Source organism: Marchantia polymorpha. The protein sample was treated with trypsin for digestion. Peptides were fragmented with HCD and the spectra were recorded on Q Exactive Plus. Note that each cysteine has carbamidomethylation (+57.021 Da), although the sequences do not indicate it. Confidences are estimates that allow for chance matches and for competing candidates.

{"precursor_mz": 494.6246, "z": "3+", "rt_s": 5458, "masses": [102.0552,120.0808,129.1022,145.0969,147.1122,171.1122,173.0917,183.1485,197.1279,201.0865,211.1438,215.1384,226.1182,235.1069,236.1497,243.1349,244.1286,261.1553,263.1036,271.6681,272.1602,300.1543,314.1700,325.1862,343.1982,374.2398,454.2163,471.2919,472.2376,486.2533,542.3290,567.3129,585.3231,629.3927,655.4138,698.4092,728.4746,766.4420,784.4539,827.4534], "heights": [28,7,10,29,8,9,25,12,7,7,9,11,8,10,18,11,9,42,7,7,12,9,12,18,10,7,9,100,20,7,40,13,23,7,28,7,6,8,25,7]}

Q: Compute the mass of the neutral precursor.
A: 1480.852 Da [(m/z − 1.00728) × 3].

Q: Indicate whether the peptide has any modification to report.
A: The answer is no.

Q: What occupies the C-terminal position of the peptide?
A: K (lysine).

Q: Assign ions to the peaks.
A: 147.1122 = y(1) +K, 261.1553 = y(2) +N, 374.2398 = y(3) +I, 471.2919 = y(4) +P, 236.1497 = y(4)²⁺, 542.3290 = y(5) +A, 271.6681 = y(5)²⁺, 655.4138 = y(6) +L, 784.4539 = y(7) +E, 173.0917 = b(2) +TA, 272.1602 = b(3) +V, 343.1982 = b(4) +A, 472.2376 = b(5) +E, 585.3231 = b(6) +L, 698.4092 = b(7) +L, 827.4534 = b(8) +E, 129.1022 = y(1)-H2O, 244.1286 = y(2)-NH3, 766.4420 = y(7)-H2O, 325.1862 = b(4)-H2O, 567.3129 = b(6)-H2O, 145.0969 = a(2), 171.1122 = int AV, 183.1485 = int PI-CO, 201.0865 = int AE, 211.1438 = int PI, 215.1384 = int EL-CO, 243.1349 = int EL, 300.1543 = int VAE, 314.1700 = int AEL, 102.0552 = E immonium

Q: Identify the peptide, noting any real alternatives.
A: TAVAELLELAPINK - near certain, 99%